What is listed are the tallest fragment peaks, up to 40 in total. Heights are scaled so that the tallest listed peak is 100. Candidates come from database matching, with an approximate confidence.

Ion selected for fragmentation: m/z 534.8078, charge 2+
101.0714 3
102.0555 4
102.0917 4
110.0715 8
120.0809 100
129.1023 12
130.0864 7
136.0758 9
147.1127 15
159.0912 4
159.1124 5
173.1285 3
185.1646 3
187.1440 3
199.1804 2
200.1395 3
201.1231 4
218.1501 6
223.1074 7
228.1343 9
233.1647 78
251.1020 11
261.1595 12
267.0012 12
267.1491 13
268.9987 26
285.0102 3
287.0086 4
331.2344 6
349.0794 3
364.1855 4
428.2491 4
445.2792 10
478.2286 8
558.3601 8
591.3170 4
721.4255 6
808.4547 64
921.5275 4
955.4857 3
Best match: FISYLNLAK (almost certain, 99%)
Modified residues: none | Chemical formula: C52H81N11O13 | Error: -0.5 ppm | Intensity explained: 78% | Protein match: Tyrosinase (tyr, A0A8M1PAD4) | Position in protein: 135-143 | Protein's organism: Danio rerio | Neutral mass: 1067.601 Da
Fragment annotation: 120.0809: immonium F, 233.1647: a2, 808.4547: y7, 147.1127: y1, 261.1595: b2, 129.1023: y1-H2O, 251.1020: int SY, 445.2792: y4, 228.1343: int LN, 136.0758: immonium Y, 478.2286: int SYLN, 558.3601: y5, 223.1074: int SY-CO, 130.0864: y1-NH3, 331.2344: y3, 218.1501: y2, 721.4255: y6, 364.1855: int ISY, 428.2491: y4-NH3, 201.1231: y2-NH3, 200.1395: y2-H2O

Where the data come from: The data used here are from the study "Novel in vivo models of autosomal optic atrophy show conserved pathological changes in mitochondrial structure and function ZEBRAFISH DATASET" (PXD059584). Species sampled: Danio rerio. The sample was digested using trypsin. Instrument: Q Exactive. These are deconvoluted peaks, so an ion of higher charge, the precursor included, can appear at its 1+ m/z.